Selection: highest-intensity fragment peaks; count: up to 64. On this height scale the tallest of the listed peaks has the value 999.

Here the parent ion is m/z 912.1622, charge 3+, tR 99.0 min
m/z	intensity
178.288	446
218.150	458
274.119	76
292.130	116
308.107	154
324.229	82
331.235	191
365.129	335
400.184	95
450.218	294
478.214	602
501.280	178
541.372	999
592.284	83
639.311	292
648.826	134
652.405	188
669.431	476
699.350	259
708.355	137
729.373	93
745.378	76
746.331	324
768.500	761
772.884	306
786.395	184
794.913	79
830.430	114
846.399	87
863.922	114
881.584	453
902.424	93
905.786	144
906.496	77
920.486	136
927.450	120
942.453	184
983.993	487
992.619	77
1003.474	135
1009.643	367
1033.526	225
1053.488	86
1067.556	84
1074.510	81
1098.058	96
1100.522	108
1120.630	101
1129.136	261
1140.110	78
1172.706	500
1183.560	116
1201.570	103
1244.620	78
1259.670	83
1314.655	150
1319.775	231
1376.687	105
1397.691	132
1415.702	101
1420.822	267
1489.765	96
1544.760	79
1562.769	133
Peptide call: FC[+57.0215]GLPGNPVSATLTFYQLVQPLLAK (99%)
Bonds covered: 17 of 24 | Source protein: Molybdopterin molybdenumtransferase (moeA, P12281) | Location: 294-318 | Neutral mass: 2733.465 Da | Specificity: one end was not made by the enzyme | Order not shown by the fragments: F1-C2, P5-N7, P8-V9, S10-A11, P21-L22, A24-K25
Ion assignments:
y2 218.150
int YQ 292.130
b2 308.107
int PLL 324.229
y3 331.235
b3 365.129
a4 450.218
b4 478.214
y5 541.372
y6-NH3 652.405
y6 669.431
b7 746.331
y7 768.500
y8 881.584
b9 942.453
y9-NH3 992.619
y9 1009.643
b11 1100.522
y21-NH3^2 1120.630
y21^2 1129.136
y10 1172.706
b12-H2O 1183.560
b12 1201.570
b13 1314.655
y11 1319.775
b14-H2O 1397.691
b14 1415.702
y12 1420.822
b15-H2O 1544.760
b15 1562.769

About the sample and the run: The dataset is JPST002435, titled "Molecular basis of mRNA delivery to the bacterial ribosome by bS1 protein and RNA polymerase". The origin of the sample is Escherichia coli. Recorded for this sample: fraction: peptide SEC fraction 6. Enzyme: trypsin. Note that the data were acquired on Orbitrap Fusion Lumos with HCD fragmentation.